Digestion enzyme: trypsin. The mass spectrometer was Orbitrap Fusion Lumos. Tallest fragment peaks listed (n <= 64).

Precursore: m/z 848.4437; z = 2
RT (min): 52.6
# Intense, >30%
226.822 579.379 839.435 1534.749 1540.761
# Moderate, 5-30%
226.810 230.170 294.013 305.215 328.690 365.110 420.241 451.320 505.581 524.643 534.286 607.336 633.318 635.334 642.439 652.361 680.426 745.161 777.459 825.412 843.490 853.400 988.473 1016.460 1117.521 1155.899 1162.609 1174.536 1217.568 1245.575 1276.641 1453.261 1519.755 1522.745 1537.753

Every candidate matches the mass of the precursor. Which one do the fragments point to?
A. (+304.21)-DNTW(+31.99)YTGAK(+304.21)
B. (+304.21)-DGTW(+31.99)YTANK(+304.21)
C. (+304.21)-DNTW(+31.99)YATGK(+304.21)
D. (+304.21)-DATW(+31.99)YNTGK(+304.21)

(+304.21)-DNTW(+31.99)YTGAK(+304.21), listed as A. Tally of matched b and y ions: 14 for A, 4 for B, 11 for C and 4 for D.

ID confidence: probable
Ions assigned:
  451.320 y1
  579.379 y3
  680.426 y4
  843.490 y5
  1162.609 y7
  1276.641 y8
  420.241 b1
  534.286 b2
  635.334 b3
  853.400 b4
  1016.460 b5
  1117.521 b6
  1174.536 b7
  1245.575 b8
  607.336 a3
  825.412 a4
  988.473 a5
  839.435 parent-H2O(2+)
  305.215 cleaved tag